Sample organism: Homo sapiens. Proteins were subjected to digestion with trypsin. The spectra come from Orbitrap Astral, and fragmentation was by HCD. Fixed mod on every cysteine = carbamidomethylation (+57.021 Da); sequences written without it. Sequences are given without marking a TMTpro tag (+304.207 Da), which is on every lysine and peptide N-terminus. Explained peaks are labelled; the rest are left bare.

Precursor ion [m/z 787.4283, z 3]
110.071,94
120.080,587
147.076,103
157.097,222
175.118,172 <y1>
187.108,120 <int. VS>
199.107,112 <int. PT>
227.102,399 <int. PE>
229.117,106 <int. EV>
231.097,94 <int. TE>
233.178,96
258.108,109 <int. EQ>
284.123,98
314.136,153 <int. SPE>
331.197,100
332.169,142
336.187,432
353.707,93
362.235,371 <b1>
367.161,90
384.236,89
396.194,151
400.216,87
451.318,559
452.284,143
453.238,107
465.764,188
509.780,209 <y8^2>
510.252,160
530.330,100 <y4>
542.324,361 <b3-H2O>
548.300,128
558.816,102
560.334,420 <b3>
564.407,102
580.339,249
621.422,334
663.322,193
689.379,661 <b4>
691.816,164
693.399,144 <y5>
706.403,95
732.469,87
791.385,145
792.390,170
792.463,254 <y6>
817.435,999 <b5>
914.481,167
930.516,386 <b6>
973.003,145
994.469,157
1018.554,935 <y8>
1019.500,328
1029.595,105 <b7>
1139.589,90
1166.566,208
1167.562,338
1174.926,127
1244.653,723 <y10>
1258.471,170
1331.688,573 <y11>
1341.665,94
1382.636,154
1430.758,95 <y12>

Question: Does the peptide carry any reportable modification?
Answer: No, nothing to report.

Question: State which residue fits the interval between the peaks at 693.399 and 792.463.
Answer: With a residue mass of 99.068, valine (V) matches the gap of 99.064.

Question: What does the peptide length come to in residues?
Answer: It has 18 residues.

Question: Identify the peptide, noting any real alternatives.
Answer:
- GPTEQLVSPEPEVYEILR - 99%